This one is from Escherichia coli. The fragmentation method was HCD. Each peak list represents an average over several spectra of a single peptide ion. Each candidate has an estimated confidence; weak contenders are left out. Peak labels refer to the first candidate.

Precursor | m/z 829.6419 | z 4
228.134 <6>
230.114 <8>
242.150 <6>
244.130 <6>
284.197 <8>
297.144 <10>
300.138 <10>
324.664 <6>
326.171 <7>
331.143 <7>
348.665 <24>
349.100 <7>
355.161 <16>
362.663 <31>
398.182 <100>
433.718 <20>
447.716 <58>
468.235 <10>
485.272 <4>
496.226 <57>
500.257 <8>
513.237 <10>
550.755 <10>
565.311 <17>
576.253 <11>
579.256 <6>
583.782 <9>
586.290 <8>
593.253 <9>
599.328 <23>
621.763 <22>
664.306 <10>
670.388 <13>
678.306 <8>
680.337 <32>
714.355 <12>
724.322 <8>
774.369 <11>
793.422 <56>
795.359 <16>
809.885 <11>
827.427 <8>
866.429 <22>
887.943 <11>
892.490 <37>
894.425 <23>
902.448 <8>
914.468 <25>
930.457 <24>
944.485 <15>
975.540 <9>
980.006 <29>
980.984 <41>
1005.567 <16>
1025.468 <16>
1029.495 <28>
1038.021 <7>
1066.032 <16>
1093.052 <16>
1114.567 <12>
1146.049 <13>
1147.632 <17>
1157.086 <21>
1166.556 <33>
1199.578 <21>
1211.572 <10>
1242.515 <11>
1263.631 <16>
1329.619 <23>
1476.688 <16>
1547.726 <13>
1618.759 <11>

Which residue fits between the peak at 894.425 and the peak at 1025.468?
Observed 131.043, residue mass 131.040, matched to methionine (M).

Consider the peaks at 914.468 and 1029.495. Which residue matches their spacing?
Difference 115.027, in line with aspartate (D) (residue mass 115.027).

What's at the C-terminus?
It is arginine (R).

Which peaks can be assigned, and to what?
500.257: y4; 599.328: y5 +V; 714.355: y6 +D; 914.468: y8 +SL; 1029.495: y9 +D; 1166.556: y10 +H; 583.782: y10(2+); 1329.619: y11 +Y; 1476.688: y12 +F; 1547.726: y13 +A; 774.369: y13(2+); 1618.759: y14 +A; 809.885: y14(2+); 866.429: y15(2+) +L; 930.457: y17(2+) +GA; 980.984: y18(2+) +T; 1066.032: y20(2+) +GI; 1146.049: y21(2+) +C(+57.02); 1211.572: y22(2+) +M; 496.226: b4; 297.144: b5(2+) +P; 724.322: b6 +M; 362.663: b6(2+); 795.359: b7 +A; 398.182: b7(2+); 894.425: b8 +V; 447.716: b8(2+); 1025.468: b9 +M; 513.237: b9(2+); 593.253: b10(2+) +C(+57.02); 1242.515: b11 +G; 621.763: b11(2+); 678.306: b12(2+) +I; 576.253: b5-17; 468.235: a4; 230.114: int(TGA); 242.150: int(GAL); 300.138: int(PMA); 331.143: int(C(+57.02)GI); 349.100: int(MC(+57.02)G)

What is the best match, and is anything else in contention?
RDSHPMAVMC(+57.02)GITGALAAFYHDSLDVNNPR
Estimated confidence: high
Alternative assignments: n/a

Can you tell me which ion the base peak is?
m/z 398.182: b7(2+), the first 7 residues (RDSHPMA), charge 2+.

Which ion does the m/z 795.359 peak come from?
Ion b7 is the peak at m/z 795.359: the first 7 residues (RDSHPMA), charge 1+.

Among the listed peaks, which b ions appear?
b4, b5, b6, b7, b8, b9, b10, b11 and b12.

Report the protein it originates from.
Citrate synthase (gltA, P0ABH7), residues 127 to 156.